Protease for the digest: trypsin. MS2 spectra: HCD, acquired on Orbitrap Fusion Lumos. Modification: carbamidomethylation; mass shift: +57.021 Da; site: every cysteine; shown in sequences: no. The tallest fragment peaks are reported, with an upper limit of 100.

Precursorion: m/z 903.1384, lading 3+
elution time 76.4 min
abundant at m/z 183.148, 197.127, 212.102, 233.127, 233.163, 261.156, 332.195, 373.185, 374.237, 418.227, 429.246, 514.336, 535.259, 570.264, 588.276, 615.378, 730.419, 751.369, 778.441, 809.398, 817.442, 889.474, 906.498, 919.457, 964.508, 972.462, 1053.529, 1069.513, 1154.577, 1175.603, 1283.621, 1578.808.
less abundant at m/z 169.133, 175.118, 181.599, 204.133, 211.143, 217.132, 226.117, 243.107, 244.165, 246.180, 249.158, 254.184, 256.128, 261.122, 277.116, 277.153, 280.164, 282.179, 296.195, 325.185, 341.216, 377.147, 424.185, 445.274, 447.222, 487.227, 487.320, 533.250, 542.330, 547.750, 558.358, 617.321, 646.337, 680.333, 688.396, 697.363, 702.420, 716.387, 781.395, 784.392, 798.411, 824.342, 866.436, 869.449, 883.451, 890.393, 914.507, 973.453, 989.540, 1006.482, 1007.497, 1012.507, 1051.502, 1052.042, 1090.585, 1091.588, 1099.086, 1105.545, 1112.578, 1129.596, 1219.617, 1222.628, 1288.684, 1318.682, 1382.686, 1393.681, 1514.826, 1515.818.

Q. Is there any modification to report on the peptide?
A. Yes - oxidation on M16.

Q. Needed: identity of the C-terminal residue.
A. That is lysine (K).

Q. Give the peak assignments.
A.
m/z 204.13: y2 +GK
m/z 374.24: y4 +LG
m/z 487.32: y5 +L
m/z 244.17: y5 2+
m/z 558.36: y6 +A
m/z 615.38: y7 +G
m/z 778.44: y8 +Y
m/z 906.50: y9 +Q
m/z 1053.53: y10 +M(+15.99)
m/z 1154.58: y11 +T
m/z 1283.62: y12 +E
m/z 1382.69: y13 +V
m/z 1578.81: y15 +PV
m/z 261.16: b2 +FI
m/z 332.20: b3 +A
m/z 429.25: b4 +P
m/z 542.33: b5 +L
m/z 914.51: b8 +PFQ
m/z 1129.60: b10 +NT
m/z 889.47: y9-NH3
m/z 989.54: y10-CH4SO
m/z 1090.59: y11-CH4SO
m/z 1219.62: y12-CH4SO
m/z 1318.68: y13-CH4SO
m/z 781.40: y15-NH3 2+
m/z 1112.58: b10-NH3
m/z 233.16: a2
m/z 514.34: a5
m/z 282.18: internal IAP
m/z 296.20: internal PVV
m/z 341.22: internal LLGG
m/z 373.19: internal PFQ
m/z 377.15: internal TM(+15.99)Q
m/z 487.23: internal PFQN
m/z 588.28: internal PFQNT
m/z 697.36: internal PLPFQN
m/z 1091.59: y11-CH4SO 13C

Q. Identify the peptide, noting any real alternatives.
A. FIAPLPFQNTPVVETM(+15.99)QYGALLGGK
P(correct): 0.99
Other possibilities: none

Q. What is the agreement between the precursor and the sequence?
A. With a calculated m/z of 903.1436, the error comes to -5.8 ppm.

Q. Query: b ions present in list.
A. b2, b3, b4, b5, b8 and b10.

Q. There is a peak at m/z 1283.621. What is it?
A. At m/z 1283.621 the ion is y12, which denotes the last 12 residues (ETMQYGALLGGK), charge 1+.

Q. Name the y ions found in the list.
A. y2, y4, y5, y6, y7, y8, y9, y10, y11, y12, y13 and y15.